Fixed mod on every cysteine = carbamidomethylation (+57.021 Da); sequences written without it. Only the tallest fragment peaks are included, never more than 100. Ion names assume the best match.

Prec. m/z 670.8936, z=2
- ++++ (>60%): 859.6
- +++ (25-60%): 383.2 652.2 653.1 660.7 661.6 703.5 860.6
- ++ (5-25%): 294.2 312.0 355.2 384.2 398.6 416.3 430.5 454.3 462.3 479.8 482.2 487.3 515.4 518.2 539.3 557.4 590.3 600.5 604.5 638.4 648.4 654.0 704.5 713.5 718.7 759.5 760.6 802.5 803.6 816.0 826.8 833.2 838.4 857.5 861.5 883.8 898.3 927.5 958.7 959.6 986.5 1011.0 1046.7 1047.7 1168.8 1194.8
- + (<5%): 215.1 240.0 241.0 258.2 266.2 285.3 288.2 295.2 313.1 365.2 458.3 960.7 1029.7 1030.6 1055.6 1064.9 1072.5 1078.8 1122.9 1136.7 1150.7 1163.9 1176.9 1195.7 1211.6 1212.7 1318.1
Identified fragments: 462.3 is y4; 590.3 is y5 +K; 703.5 is y6 +I; 802.5 is y7 +V; 859.6 is y8 +G; 430.5 is y8^2; 479.8 is y9^2 +V; 1029.7 is y10 +A; 515.4 is y10^2; 383.2 is b4; 482.2 is b5 +V; 539.3 is b6 +G; 638.4 is b7 +V; 1194.8 is b12; 258.2 is y2-H2O; 294.2 is b3-H2O; 365.2 is b4-H2O; 355.2 is a4; 454.3 is a5; 661.6 is precursor-H2O^2; 384.2 is b4 13C; 704.5 is y6 13C; 860.6 is y8 13C; 1195.7 is b12 13C
What it could be:
1. [Gln->pyro-Glu]-QTVAVGVIKSVEK 0.99
Mods: cyclisation to pyroglutamate on the N-terminus
Precursor mass error: +1.1 ppm
Intensity explained: 49%
Neutral mass: 1339.773 Da
Residues the ladder does not order: Q1-V3, S10-E12

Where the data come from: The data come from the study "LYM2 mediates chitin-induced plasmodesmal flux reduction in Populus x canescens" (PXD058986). The sample was prepared from Populus tremula x Populus alba. The study asks whether poplar LYM2 paralogs and PcLYM2-2 splice variants are made as proteins and bind chitin. Leaf protein extracts of soil-grown grey poplar were enriched on chitin magnetic beads, and the pull-downs were separated by SDS-PAGE, digested in-gel and analysed by LC-MS/MS; there is no control group. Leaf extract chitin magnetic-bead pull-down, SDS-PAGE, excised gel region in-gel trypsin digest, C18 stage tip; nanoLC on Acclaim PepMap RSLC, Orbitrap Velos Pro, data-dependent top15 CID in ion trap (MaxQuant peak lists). Enzymatic digestion was performed using trypsin. The peptides were measured on LTQ Orbitrap Velos. Low-resolution MS/MS; allow 0.5 m/z on fragment masses.